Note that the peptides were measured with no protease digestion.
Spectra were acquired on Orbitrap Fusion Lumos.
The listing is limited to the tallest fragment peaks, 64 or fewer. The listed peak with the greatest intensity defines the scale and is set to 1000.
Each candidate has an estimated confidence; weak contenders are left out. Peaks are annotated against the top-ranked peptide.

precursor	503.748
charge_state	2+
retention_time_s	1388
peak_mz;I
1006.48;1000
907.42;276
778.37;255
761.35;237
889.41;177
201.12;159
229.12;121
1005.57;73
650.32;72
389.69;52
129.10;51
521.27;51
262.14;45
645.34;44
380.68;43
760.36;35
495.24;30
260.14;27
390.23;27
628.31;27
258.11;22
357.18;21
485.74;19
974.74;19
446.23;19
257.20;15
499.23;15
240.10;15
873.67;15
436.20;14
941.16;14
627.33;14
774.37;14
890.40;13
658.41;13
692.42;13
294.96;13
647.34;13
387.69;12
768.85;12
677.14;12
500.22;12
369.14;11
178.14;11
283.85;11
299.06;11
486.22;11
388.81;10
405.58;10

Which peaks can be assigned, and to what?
[(262.14, "y_2"), (390.23, "y_3"), (521.27, "y_4"), (650.32, "y_5"), (778.37, "y_6"), (389.69, "y_6²⁺"), (907.42, "y_7"), (229.12, "b_2"), (357.18, "b_3"), (486.22, "b_4"), (760.36, "y_6-H2O"), (761.35, "y_6-NH3"), (380.68, "y_6-H2O²⁺"), (889.41, "y_7-H2O"), (201.12, "a_2"), (495.24, "precursor-NH3²⁺"), (1006.48, "precursor"), (240.10, "internal-EQ-H2O"), (257.20, "internal-KK"), (258.11, "internal-EQ"), (260.14, "internal-MK")]

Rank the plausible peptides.
VEQEMKKD - almost certain

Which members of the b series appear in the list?
b2, b3 and b4.

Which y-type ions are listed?
y2, y3, y4, y5, y6 and y7.